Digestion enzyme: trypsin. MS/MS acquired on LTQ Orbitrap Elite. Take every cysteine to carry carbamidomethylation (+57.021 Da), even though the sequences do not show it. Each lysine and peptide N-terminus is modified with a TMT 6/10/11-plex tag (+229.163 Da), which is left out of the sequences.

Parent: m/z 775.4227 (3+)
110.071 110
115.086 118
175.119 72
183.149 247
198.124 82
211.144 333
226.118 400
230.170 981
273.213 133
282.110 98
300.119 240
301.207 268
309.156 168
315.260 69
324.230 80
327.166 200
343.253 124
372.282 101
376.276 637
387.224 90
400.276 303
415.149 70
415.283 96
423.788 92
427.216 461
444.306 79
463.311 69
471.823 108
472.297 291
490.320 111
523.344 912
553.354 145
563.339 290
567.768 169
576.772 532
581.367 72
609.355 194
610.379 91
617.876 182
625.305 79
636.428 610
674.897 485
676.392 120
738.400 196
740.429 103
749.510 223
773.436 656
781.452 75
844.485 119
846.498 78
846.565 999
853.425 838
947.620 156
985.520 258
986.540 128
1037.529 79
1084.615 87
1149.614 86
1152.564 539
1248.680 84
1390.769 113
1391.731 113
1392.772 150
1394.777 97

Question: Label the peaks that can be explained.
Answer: 110.07 = imm. H, 183.15 = internal PL-CO, 198.12 = internal PQ-CO, 211.14 = internal PL, 226.12 = internal PQ, 230.17 = whole tag, 282.11 = internal DPS-H2O, 300.12 = internal DPS, 309.16 = internal PQT-H2O, 315.26 = a1, 324.23 = internal PLI, 327.17 = internal PQT, 343.25 = b1, 376.28 = y1, 415.15 = internal DPSD, 423.79 = y5++, 427.22 = b5++, 444.31 = a2, 472.30 = b2, 523.34 = y2, 567.77 = b8-H2O++, 576.77 = b8++, 581.37 = a3, 609.36 = b3, 636.43 = y3, 738.40 = b4, 749.51 = y4, 846.57 = y5, 853.43 = b5, 947.62 = y6

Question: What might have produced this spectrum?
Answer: LEHEDPSDPQTPLIFK
Conf.: 99%
Competing matches: none in contention

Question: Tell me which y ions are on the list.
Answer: y1, y2, y3, y4, y5 and y6.

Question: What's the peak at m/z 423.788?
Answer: m/z 423.788 is identified as y5++, representing the last 5 residues (PLIFK), charge 2+.

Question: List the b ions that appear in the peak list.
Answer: b1, b2, b3, b4, b5 and b8.

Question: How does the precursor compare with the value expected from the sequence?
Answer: We calculate m/z 775.4228, so the error is -0.1 ppm.